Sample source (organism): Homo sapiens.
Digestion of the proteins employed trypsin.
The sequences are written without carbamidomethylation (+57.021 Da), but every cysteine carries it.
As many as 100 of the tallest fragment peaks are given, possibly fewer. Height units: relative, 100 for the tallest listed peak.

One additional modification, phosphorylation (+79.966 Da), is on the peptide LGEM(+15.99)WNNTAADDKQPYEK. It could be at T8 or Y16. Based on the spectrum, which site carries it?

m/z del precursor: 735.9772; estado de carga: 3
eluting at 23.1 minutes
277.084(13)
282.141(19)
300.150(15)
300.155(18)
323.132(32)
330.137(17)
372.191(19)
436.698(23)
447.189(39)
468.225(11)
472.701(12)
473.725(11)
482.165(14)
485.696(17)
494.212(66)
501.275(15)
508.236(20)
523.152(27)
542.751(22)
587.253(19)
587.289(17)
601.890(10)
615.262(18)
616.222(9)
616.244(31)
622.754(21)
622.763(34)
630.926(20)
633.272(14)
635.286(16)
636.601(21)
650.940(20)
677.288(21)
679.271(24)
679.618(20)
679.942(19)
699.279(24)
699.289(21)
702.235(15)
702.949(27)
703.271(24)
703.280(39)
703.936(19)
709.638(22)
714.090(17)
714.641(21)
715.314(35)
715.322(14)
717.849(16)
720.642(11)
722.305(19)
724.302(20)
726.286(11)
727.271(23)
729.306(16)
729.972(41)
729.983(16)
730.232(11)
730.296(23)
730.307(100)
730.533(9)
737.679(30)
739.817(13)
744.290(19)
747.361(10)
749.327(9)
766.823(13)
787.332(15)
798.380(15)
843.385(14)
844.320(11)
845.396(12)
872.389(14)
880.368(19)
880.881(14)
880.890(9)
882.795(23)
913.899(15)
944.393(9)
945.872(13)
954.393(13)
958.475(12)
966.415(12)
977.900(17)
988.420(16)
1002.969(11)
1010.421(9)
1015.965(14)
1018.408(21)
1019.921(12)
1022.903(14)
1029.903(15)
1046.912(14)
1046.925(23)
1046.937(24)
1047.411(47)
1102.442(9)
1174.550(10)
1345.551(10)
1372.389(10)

The answer is Y16, corresponding to LGEM(+15.99)WNNTAADDKQPY(+79.97)EK. The ions y7²⁺ at 494.212, y4 at 616.244 and y10²⁺ at 622.763 fit Y16 and not T8.

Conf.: 0.99
Explained peaks:
282.141  b3-H2O
300.155  b3
436.698  y6²⁺
447.189  b4
485.696  y7-NH3²⁺
494.212  y7²⁺
587.253  y9²⁺
615.262  b5-H2O
616.244  y4
622.763  y10²⁺
633.272  b5
679.271  y16³⁺
714.641  parent-CH4SO³⁺
726.286  y5-H2O
727.271  y5-NH3
729.306  b6-H2O
729.972  parent-H2O³⁺
730.296  parent-NH3³⁺
730.307  y12²⁺
744.290  y5
787.332  y13²⁺
844.320  b7-NH3
872.389  y6
880.368  y14²⁺
944.393  b8-H2O
1018.408  y16²⁺
1046.925  y17²⁺
1102.442  y8
1345.551  y11